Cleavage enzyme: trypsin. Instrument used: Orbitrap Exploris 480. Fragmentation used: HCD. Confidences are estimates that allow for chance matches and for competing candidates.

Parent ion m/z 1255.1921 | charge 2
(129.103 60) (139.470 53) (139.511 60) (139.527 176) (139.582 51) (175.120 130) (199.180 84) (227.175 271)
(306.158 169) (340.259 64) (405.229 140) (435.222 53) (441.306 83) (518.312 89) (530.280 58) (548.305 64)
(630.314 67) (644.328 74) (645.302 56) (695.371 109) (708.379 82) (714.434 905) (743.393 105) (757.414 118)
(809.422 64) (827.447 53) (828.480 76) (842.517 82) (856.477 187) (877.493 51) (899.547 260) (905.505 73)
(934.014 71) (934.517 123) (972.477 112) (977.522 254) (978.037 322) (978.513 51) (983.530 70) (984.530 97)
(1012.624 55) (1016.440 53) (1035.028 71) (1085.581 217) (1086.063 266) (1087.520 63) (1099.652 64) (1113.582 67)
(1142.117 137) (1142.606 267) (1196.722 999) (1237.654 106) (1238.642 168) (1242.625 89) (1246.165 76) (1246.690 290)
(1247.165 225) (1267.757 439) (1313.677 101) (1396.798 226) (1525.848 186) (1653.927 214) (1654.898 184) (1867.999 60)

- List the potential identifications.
  LIITDSGGVQEEAPSLGKPVLVMR (prob. 0.99)

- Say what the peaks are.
  175.120 [y1], 199.180 [a2], 227.175 [b2], 306.158 [y2], 340.259 [b3], 405.229 [y3], 441.306 [b4], 518.312 [y4], 714.434 [y6], 757.414 [b8], 827.447 [y15^2], 828.480 [a9], 842.517 [y7], 856.477 [b9], 899.547 [y8], 905.505 [y17^2], 934.014 [y18^2], 934.517 [y18^2+i], 977.522 [y19^2], 984.530 [b10], 1012.624 [y9], 1035.028 [y20^2], 1085.581 [y21^2], 1099.652 [y10], 1113.582 [b11], 1142.117 [y22^2], 1196.722 [y11], 1242.625 [b12], 1246.165 [prec-H2O^2], 1246.690 [prec-NH3^2], 1267.757 [y12], 1313.677 [b13], 1396.798 [y13], 1525.848 [y14], 1653.927 [y15]

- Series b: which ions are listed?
  b2, b3, b4, b8, b9, b10, b11, b12 and b13.

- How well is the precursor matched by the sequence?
  The deviation from the calculated m/z of 1255.1884 is +3.0 ppm.

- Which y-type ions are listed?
  y1, y2, y3, y4, y6, y7, y8, y9, y10, y11, y12, y13, y14, y15, y17, y18, y19, y20, y21 and y22.

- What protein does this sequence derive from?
  UDP-N-acetylglucosamine 2-epimerase (non-hydrolyzing) (Celly_1355, F0RHE1, Cellulophaga lytica), residues 287 to 310 (other genes whose proteins hold it: 1).